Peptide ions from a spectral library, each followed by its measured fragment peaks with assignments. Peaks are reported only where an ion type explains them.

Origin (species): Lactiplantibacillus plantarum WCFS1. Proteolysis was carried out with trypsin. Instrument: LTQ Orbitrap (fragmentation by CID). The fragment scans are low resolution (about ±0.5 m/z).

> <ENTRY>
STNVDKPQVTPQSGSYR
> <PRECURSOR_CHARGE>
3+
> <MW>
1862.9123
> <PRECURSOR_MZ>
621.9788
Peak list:
838.7/100.0%[y15++] 794.4/83.8%[y7+] 397.7/52.0%[y7++] 731.8/43.0%[y13++]
795.3/23.0%[y7+ 13C] 1070.4/17.7%[b10+] 610.5/16.0%[y11++] 781.3/15.7%[y14++]
535.7/15.1%[b10++] 692.0/13.8%[b13++] 448.2/13.0%[y8++] 969.3/11.3%[b9+]
616.0/9.7%[prec-H2O+++] 1052.5/9.4%[b10-H2O+] 517.0/7.6%[b5+] 674.4/6.6%[y12++]
402.2/6.1%[b4+] 485.2/5.7%[b9++] 697.3/4.8%[y6+] 188.9/4.5%[b2+]
$$$$
Probability: 0.99